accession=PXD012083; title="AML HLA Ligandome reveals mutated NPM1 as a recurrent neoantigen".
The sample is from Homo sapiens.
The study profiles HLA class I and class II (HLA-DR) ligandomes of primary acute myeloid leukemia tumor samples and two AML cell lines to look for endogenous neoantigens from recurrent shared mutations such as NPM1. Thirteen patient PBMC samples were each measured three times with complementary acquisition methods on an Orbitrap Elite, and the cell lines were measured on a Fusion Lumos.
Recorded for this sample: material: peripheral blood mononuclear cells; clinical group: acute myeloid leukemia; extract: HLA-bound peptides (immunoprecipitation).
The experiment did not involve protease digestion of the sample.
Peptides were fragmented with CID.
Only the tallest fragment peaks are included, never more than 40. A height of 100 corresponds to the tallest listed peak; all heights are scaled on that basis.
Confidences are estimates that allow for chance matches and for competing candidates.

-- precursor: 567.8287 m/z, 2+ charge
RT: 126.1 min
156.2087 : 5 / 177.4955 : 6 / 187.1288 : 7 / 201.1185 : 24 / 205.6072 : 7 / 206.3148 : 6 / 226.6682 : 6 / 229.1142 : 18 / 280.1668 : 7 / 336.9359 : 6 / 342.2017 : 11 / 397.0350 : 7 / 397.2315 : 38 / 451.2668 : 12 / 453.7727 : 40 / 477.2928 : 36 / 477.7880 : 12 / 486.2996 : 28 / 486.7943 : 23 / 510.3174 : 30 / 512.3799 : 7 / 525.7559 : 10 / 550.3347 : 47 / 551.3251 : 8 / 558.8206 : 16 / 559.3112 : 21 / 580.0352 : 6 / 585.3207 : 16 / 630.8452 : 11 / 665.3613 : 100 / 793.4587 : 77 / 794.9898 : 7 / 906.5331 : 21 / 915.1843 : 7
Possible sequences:
  DLIKDVLRY | 99%
Modified residues: none
Elemental formula: C52H87N13O15
Monoisotopic mass: 1133.6445 Da
Matched intensity: 71%
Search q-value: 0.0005
Source protein: F-BAR domain only protein 1 (FCHO1, O14526)
Location: 94-102
Organism: Homo sapiens
Peaks accounted for:
156.2087 : 5 n/a / 177.4955 : 6 n/a / 187.1288 : 7 n/a / 201.1185 : 24 n/a / 205.6072 : 7 n/a / 206.3148 : 6 n/a / 226.6682 : 6 n/a / 229.1142 : 18 b2 / 280.1668 : 7 n/a / 336.9359 : 6 n/a / 342.2017 : 11 b3 / 397.0350 : 7 n/a / 397.2315 : 38 y6^2 / 451.2668 : 12 y3 / 453.7727 : 40 y7^2 / 477.2928 : 36 b8^2 / 477.7880 : 12 n/a / 486.2996 : 28 n/a / 486.7943 : 23 n/a / 510.3174 : 30 y8^2 / 512.3799 : 7 n/a / 525.7559 : 10 n/a / 550.3347 : 47 y4 / 551.3251 : 8 n/a / 558.8206 : 16 parent-H2O^2 / 559.3112 : 21 parent-NH3^2 / 580.0352 : 6 n/a / 585.3207 : 16 b5 / 630.8452 : 11 n/a / 665.3613 : 100 y5 / 793.4587 : 77 y6 / 794.9898 : 7 n/a / 906.5331 : 21 y7 / 915.1843 : 7 n/a